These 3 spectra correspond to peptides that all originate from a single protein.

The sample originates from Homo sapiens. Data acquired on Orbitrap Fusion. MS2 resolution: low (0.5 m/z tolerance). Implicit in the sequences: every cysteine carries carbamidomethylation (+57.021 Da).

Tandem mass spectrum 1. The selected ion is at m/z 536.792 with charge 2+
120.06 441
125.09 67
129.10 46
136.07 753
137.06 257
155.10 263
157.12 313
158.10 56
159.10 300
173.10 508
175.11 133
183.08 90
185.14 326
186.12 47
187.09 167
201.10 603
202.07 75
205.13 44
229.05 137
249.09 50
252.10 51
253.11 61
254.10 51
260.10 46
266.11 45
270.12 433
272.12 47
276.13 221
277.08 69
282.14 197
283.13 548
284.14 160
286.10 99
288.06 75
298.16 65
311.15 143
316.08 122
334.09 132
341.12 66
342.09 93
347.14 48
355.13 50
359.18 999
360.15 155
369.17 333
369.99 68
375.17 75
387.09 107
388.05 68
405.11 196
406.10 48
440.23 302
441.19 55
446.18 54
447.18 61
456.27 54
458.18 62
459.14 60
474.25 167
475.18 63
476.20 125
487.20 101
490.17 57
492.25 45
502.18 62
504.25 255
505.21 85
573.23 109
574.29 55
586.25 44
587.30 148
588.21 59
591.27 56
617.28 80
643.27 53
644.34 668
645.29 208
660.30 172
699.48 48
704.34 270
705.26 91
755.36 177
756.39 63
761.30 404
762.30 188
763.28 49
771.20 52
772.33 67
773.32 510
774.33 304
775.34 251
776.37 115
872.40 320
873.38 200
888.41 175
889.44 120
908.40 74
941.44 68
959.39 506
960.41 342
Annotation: y1 +K[Label:13C(6)15N(2)] (155.10); y2 +D (270.12); y3 +V (369.17); y4 +A (440.23); y5 +F (587.30); y6 +G (644.34); y7 +E (773.32); y7^2 (387.09); y8 +V (872.40); y9 +S (959.39); b2 +LS (201.10); b7 (704.34); y2-H2O (252.10); y2-NH3 (253.11); y7-H2O (755.36); y9-H2O (941.44); b2-H2O (183.08); b3-H2O (282.14); a2 (173.10); a3 (272.12); a5 (458.18); imm F (120.06); y3 iso1 (369.99); y4 iso1 (441.19); y5 iso1 (588.21); y6 iso1 (645.29); b7 iso1 (705.26); y7 iso1 (774.33); y8 iso1 (873.38); y9 iso1 (960.41)
Candidates:
1. LSVEGFAVDK[Label:13C(6)15N(2)]: 0.99

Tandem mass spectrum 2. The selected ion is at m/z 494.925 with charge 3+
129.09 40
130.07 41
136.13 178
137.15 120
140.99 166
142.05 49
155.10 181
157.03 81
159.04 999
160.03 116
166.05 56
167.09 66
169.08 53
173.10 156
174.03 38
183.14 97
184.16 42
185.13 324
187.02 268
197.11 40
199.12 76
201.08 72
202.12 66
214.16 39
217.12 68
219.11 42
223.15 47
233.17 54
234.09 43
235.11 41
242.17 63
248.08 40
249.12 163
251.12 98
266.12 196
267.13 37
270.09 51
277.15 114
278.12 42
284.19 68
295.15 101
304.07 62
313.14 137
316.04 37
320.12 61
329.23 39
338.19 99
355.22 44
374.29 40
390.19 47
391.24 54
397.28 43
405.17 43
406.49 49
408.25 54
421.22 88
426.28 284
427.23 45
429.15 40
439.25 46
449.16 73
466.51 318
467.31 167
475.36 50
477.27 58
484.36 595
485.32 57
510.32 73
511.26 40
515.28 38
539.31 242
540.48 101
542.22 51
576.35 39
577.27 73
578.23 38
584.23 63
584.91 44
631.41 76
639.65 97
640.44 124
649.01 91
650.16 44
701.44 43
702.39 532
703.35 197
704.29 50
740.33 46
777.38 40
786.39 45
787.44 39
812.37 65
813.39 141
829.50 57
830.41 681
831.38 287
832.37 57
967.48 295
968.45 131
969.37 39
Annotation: y1 +R[Label:13C(6)15N(4)] (185.13); y2 +Q (313.14); y2^2 (157.03); y3 +L (426.28); y4 +L (539.31); y5 +Y (702.39); y6 +Q (830.41); y7 +H (967.48); y7^2 (484.36); y10^2 +ESI (649.01); b2 +DA (187.02); b3 +E (316.04); y1-H2O (167.09); y2-H2O (295.15); y3-H2O (408.25); y6-NH3 (813.39); a2 (159.04); imm Y (136.13); y3 iso1 (427.23); y4 iso1 (540.48); y5 iso1 (703.35); y6 iso1 (831.38); y7 iso1 (968.45)
Candidates:
1. DAESIHQYLLQR[Label:13C(6)15N(4)]: 0.99

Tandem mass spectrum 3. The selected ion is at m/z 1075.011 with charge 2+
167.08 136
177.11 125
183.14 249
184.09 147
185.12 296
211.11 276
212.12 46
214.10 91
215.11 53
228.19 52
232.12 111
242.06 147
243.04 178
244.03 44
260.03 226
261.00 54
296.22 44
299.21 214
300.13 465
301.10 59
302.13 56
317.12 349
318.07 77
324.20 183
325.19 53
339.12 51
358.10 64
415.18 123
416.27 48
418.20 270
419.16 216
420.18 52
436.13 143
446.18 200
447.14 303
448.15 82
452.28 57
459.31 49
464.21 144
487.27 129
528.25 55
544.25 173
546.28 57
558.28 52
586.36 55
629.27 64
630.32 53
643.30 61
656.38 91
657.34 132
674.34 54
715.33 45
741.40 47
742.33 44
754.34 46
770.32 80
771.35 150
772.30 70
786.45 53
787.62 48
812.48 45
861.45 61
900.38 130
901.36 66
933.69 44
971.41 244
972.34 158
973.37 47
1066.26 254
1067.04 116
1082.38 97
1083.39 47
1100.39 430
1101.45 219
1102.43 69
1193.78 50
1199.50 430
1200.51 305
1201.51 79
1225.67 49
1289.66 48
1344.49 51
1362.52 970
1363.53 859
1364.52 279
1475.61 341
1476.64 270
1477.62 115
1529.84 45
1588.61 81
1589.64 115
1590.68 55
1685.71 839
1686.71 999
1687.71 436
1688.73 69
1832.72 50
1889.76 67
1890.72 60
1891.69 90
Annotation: y1 +R[Label:13C(6)15N(4)] (185.12); y2 +D (300.13); y3 +D (415.18); y5 +VE (643.30); y6 +Q (771.35); y7 +E (900.38); y8 +A (971.41); y9 +E (1100.39); y10 +V (1199.50); y11 +Y (1362.52); y12 +I (1475.61); y13 +L (1588.61); y14 +P (1685.71); y16 +GF (1889.76); b2 +QM (260.03); b3 +G (317.12); b4 +F (464.21); b6 +PL (674.34); y1-H2O (167.08); y6-NH3 (754.34); y9-H2O (1082.38); y11-H2O (1344.49); b2-H2O (242.06); b2-NH3 (243.04); b3-H2O (299.21); b4-H2O (446.18); b4-NH3 (447.14); b6-H2O (656.38); b6-NH3 (657.34); b7-NH3 (770.32); a2 (232.12); a4 (436.13); y4 or b5-NH3 (544.25); p-H2O^2 (1066.26); y3 iso1 (416.27); b4-NH3 iso1 (448.15); y6 iso1 (772.30); y7 iso1 (901.36); y8 iso1 (972.34); y9 iso1 (1101.45); y10 iso1 (1200.51); y11 iso1 (1363.53); y12 iso1 (1476.64); y14 iso1 (1686.71); y16 iso1 (1890.72)
Candidates:
1. QMGFPLIYVEAEQVEDDR[Label:13C(6)15N(4)]: 0.99

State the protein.
Puromycin-sensitive aminopeptidase (NPEPPS, P55786).

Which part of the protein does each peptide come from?
QMGFPLIYVEAEQVEDDR (500-517), LSVEGFAVDK (854-863), DAESIHQYLLQR (901-912).

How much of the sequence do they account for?
Coverage: 40 of 919 residues, 4%.